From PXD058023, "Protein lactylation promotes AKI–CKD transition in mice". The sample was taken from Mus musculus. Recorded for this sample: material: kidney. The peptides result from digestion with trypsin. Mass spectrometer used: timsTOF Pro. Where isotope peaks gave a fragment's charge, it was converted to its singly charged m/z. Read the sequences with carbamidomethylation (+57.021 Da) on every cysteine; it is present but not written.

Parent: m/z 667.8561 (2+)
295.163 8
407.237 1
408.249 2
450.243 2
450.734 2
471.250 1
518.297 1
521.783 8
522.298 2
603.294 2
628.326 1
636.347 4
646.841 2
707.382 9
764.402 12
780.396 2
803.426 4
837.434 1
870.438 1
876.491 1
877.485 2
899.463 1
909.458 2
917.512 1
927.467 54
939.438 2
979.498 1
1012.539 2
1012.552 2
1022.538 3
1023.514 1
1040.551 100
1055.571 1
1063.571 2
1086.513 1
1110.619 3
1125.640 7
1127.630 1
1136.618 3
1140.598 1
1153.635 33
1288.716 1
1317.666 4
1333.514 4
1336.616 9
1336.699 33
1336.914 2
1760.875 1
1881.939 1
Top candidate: GLVHTQAGYLLY
Posterior probability: 0.99
Explained intensity: 70% | Bond coverage: 7 of 11 | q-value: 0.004 | Source protein: Acetyl-coenzyme A synthetase 2-like, mitochondrial (Acss1, Q99NB1) | Residues: 296-307 | Organism: Mus musculus | Order not fixed by the main ion series: G1-H4, T5-Q6
Ions assigned: {"1040.551": "b10", "927.467": "b9", "1153.635": "b11", "764.402": "b8", "707.382": "b7", "295.163": "y2", "1125.640": "a11", "636.347": "b6", "1136.618": "b11-NH3", "1022.538": "b10-H2O", "1012.552": "a10", "408.249": "y3", "909.458": "b9-H2O", "1023.514": "b10-NH3", "628.326": "y5", "407.237": "b4"}